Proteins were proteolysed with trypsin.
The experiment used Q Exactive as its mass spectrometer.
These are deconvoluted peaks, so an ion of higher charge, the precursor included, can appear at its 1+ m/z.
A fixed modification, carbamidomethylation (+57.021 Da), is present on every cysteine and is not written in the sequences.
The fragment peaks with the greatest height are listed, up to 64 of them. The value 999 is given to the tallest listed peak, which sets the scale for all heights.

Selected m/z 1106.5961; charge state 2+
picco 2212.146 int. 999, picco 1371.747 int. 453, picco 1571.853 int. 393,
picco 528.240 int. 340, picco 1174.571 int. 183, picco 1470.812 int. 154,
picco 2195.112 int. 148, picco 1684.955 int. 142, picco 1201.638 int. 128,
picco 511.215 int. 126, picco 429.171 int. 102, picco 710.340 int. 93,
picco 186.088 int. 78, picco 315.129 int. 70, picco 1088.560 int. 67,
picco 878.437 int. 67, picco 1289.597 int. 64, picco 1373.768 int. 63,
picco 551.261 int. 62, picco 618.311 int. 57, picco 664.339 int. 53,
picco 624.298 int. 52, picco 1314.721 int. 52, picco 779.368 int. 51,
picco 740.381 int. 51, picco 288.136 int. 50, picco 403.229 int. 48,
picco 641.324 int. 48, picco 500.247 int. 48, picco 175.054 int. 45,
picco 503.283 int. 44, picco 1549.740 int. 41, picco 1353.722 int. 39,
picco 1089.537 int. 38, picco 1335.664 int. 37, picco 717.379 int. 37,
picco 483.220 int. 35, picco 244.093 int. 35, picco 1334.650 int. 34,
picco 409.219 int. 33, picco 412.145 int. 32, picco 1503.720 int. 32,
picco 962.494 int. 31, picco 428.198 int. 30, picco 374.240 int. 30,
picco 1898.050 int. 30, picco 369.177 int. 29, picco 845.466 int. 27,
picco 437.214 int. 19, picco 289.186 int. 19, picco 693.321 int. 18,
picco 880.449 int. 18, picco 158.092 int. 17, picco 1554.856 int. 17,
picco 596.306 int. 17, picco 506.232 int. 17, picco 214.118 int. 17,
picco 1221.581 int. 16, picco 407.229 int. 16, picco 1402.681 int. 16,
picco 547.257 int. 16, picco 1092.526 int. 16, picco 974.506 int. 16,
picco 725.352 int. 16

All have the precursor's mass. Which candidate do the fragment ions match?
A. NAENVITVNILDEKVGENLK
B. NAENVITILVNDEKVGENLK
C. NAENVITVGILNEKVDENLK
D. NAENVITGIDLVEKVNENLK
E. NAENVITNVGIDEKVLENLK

It's C: NAENVITVGILNEKVDENLK. How many b and y ions match? 12 for A, 11 for B, 19 for C, 11 for D and 11 for E.

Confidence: 99%
Peak identities:
ion	m/z
y3	374.240
y4	503.283
y5	618.311
y6	717.379
y7	845.466
y8	974.506
y9	1088.560
y10	1201.638
y11	1314.721
y12	1371.747
y13	1470.812
y14	1571.853
y15	1684.955
y17	1898.050
b2	186.088
b3	315.129
b4	429.171
b5	528.240
b6	641.324
y12-H2O	1353.722
y14-NH3	1554.856
b4-NH3	412.145
b5-NH3	511.215
b6-NH3	624.298
b7-NH3	725.352
b9-H2O	880.449
a2	158.092
a5	500.247
int(NV)	214.118
int(EN)	244.093